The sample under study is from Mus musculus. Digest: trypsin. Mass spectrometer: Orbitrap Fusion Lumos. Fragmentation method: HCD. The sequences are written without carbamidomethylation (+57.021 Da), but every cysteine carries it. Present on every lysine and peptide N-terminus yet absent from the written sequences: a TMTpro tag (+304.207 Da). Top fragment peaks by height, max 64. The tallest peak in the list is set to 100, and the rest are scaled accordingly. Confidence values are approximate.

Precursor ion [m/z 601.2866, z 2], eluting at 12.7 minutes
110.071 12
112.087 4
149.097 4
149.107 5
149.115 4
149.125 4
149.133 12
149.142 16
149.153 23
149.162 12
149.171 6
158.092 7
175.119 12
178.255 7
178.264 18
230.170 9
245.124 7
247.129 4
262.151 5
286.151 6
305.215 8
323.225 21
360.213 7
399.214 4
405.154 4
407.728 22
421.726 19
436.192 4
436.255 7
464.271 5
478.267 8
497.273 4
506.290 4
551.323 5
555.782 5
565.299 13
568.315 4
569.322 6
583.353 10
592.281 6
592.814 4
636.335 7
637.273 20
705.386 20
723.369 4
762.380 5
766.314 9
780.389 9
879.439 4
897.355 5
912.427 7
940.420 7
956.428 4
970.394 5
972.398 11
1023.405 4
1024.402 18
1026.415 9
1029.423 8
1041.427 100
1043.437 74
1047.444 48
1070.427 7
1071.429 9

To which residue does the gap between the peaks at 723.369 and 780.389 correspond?
The spacing comes out at 57.020. That corresponds to glycine (G), residue mass 57.021.

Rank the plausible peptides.
MEASGCSR
How sure: 99%

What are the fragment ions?
imm(R-NH3)	112.09
y1-NH3	158.09
y1	175.12
y2-NH3	245.12
y2	262.15
whole tag	305.22
y3-NH3	405.15
b1	436.26
b2	565.30
p-H2O^2	592.28
b3	636.34
y6	637.27
b4	723.37
b5-H2O	762.38
y7	766.31
b5	780.39
a6	912.43
b6	940.42

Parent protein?
Obscurin (Obscn, A2AAJ9), residues 911 to 918.

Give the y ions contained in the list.
y1, y2, y6 and y7.